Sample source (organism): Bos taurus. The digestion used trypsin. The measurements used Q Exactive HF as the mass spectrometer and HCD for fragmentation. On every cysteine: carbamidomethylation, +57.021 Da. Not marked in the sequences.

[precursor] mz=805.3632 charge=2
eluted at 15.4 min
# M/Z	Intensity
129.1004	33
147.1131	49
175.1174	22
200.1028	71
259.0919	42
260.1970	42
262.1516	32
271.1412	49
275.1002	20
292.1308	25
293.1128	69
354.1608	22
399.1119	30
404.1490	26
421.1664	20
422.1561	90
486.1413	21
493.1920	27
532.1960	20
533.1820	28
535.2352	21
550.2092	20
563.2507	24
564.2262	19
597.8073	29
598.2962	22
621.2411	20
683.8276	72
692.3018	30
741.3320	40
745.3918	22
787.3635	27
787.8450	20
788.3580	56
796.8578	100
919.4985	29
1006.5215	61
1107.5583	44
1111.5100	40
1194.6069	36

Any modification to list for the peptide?
The answer is no.

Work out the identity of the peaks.
y1: 147.1131
y2: 260.1970
b4-NH3: 399.1119
b5-NH3: 486.1413
y10++: 597.8073
y12++: 683.8276
p-NH3++: 796.8578
y7: 919.4985
y8: 1006.5215
y9: 1107.5583
y10: 1194.6069

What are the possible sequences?
ENGDSTSLCKEELK
Probability: 90%

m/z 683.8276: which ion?
What appears at m/z 683.8276 is y12++, namely the last 12 residues (GDSTSLCKEELK), charge 2+.

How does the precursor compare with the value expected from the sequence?
With a calculated m/z of 805.3723, the error comes to -11.3 ppm.

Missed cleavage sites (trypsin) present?
The enzyme failed to cut after K10, giving a count of 1.

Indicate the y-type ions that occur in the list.
y1, y2, y7, y8, y9, y10 and y12.